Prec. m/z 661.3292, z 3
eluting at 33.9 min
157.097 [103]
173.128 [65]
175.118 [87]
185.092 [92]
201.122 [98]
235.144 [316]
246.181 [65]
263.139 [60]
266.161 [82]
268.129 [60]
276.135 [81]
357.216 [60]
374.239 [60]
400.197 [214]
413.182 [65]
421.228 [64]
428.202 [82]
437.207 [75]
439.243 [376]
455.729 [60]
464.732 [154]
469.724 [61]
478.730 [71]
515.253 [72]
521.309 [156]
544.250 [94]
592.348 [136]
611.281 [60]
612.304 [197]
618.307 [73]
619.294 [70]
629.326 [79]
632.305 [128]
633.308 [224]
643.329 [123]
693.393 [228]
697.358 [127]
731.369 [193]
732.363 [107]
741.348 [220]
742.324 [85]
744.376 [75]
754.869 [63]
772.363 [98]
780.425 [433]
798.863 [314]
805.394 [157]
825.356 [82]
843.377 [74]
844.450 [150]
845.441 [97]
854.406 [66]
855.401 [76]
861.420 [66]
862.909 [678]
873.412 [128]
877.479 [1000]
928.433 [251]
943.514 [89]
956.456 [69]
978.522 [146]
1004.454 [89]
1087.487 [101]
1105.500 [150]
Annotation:
246.181  y2 +VK
374.239  y3 +Q
521.309  y4 +F
592.348  y5 +A
693.393  y6 +T
780.425  y7 +S
877.479  y8 +P
439.243  y8++
978.522  y9 +T
263.139  b2 +YV
400.197  b3 +H
772.363  b6 +KDE
873.412  b7 +T
437.207  b7++
1004.454  b8 +M
1105.500  b9 +T
357.216  y3-NH3
855.401  b7-H2O
428.202  b7-H2O++
1087.487  b9-H2O
544.250  b9-H2O++
235.144  a2
157.097  PS-CO internal
185.092  PS internal
266.161  HK internal
276.135  FQ internal
632.305  PSTAFQ internal
Peptide matches:
1. YVHKDETMTPSTAFQVK - near certain, 99%
Molecular formula: C88H136N22O28S; Theoretical neutral mass: 1980.9615 Da; Precursor mass error: +2.1 ppm; Bonds covered: 12 of 16; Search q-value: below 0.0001; Taxon: Mus musculus; Measured neutral mass: 1980.966 Da

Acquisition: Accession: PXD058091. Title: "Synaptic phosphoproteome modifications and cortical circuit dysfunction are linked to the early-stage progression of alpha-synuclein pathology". The biological material was derived from Mus musculus. Sample details: strain: C57; material: sensorimotor cortex homogenate; treatment: alpha-synuclein preformed fibrils; time: 3 months post-injection; extract: phosphopeptide enrichment (PolyMAC). The protein sample was treated with trypsin for digestion. For these measurements the instrument was Orbitrap Fusion Lumos and fragmentation was done by HCD.